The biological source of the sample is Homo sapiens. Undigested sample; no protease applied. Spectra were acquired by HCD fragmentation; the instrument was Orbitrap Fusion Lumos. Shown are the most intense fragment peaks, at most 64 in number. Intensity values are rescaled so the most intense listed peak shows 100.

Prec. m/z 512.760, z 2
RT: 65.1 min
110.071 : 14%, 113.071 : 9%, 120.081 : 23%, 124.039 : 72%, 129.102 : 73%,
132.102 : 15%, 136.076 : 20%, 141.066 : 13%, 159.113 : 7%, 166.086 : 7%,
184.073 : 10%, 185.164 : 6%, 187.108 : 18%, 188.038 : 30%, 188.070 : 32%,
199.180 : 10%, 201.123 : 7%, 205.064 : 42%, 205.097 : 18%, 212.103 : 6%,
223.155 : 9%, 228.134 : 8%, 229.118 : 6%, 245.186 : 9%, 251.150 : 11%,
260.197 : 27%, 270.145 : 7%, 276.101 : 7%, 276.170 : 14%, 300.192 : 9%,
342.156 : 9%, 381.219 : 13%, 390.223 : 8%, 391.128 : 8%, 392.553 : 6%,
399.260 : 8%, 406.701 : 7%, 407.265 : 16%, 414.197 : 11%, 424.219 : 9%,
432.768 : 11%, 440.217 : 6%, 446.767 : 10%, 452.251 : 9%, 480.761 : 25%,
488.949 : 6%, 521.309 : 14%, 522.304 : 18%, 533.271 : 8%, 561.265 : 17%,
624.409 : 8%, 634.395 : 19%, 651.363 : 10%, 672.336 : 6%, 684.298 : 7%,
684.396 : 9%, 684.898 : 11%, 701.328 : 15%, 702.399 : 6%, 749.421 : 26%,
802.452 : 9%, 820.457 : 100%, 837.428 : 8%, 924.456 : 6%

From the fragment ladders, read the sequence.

The 2+ precursor at m/z 512.760 corresponds to a neutral mass of 1023.505 Da.

Reading the y ions from the C-terminus, with water plus a proton (19.018) as the start:
y1 132.102: +113.084 = L/I
y2 260.197: +128.095 = K
y3 407.265: +147.068 = F
y4 521.309: +114.044 = N
y5 634.395: +113.086 = L/I
y6 749.421: +115.026 = D
y7 820.457: +71.036 = A
What is left from the last y ion to MH+: 204.06 = a gap, perhaps C + T, or G + M(+15.99)

b ions, from the N-terminus, starting at a proton (1.007):
b2 205.064: +204.057 = a gap, perhaps C + T, or G + M(+15.99)
b3 276.101: +71.037 = A
b4 391.128: +115.027 = D

From these steps alone: <204.057>ADLNFKL. Read L as L or I.

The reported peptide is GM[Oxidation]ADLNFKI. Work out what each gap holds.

Gap 204.057 -> GM[Oxidation] (204.057)
Its calculated mass is 1023.506 Da, and the precursor gives 1023.505.

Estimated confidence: near certain
Peak annotations: 120.081: imm F | 132.102: y1 | 141.066: b2-CH4SO | 205.064: b2 | 212.103: b3-CH4SO | 260.197: y2 | 276.101: b3 | 391.128: b4 | 407.265: y3 | 414.197: internal ADLN | 440.217: b5-CH4SO | 480.761: p-CH4SO^2 | 521.309: y4 | 634.395: y5 | 701.328: b7-CH4SO | 749.421: y6 | 802.452: y7-H2O | 820.457: y7